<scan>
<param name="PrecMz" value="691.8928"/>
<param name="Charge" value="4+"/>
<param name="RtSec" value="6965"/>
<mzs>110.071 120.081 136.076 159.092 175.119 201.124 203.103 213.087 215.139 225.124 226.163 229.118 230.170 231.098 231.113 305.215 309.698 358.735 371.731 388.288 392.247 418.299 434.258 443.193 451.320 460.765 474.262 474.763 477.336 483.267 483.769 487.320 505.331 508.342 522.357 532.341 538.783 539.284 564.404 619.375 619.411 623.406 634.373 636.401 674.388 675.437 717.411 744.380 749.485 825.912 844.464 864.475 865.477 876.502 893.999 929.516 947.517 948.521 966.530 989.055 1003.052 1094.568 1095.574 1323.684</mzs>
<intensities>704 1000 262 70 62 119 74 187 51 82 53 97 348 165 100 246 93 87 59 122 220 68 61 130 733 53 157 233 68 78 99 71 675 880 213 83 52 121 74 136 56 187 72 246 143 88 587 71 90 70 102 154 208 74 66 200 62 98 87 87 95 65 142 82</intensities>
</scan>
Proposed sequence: (+304.21)-ELSIELANIRDEVAFHTAK(+304.21) - high, 99%
Mods: a TMTpro tag on the N-terminus and a TMTpro tag on K19 | Calculated mass: 2763.5416 Da | Mass error: +0.2 ppm | Share of listed intensity explained: 40% | Bond coverage: 10 of 18 | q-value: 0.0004 | Taxon: Homo sapiens | Precursor neutral mass: 2763.542 Da | Residues the ladder does not order: L2-S3, I4-E5, L6-E12
Fragment ions:
110.071,imm. H
120.081,imm. F
226.163,y1++
305.215,cleaved tag
371.731,y4-H2O++
434.258,b1+
451.320,y1+
505.331,y2-NH3+
522.357,y2+
623.406,y3+
634.373,b3+
844.464,b12++
876.502,b5+
893.999,b13++
929.516,b14++
1003.052,b15++

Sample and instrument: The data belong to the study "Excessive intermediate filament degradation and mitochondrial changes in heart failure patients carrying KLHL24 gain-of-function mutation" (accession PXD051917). The sample was taken from Homo sapiens. The peptides come from proteins digested with trypsin. Tandem mass spectra were obtained on Orbitrap Exploris 480 by means of HCD fragmentation.